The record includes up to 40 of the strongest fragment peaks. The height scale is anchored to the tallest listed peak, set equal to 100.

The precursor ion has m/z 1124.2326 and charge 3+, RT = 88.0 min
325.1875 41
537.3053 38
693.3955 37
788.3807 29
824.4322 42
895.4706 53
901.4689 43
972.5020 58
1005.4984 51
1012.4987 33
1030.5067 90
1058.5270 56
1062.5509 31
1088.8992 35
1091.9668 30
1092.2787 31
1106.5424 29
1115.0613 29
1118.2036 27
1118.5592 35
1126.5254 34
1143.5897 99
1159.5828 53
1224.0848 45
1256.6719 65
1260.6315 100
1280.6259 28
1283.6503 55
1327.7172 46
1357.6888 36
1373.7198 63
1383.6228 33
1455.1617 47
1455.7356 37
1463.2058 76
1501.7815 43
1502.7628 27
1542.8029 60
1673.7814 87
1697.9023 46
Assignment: GAVTSEALKDPDVC[Propionamide]TDPVQLTTYAMGVNIYK 0.40 / something unlisted 0.60
Measured neutral mass: 3369.676 Da
Fragment assignments: {"y4": 537.3053, "y6 +GV": 693.3955, "y7 +M": 824.4322, "y8 +A": 895.4706, "y9 +Y": 1058.5270, "y10 +T": 1159.5828, "y11 +T": 1260.6315, "y12 +L": 1373.7198, "y13 +Q": 1501.7815, "y15 +PV": 1697.9023, "b10": 972.5020, "b13 +PDV": 1283.6503, "b16 +C[Propionamide]TD": 1673.7814, "b21^2": 1106.5424, "precursor-NH3^3": 1118.5592, "internal-PVQ": 325.1875}

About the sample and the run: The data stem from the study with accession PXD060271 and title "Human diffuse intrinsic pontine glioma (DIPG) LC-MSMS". Sample source (organism): Homo sapiens. The sample: material: cells; extract: anti-Flag immunoprecipitation. Proteolysis: trypsin. Fragmentation: HCD; instrument: Q Exactive HF.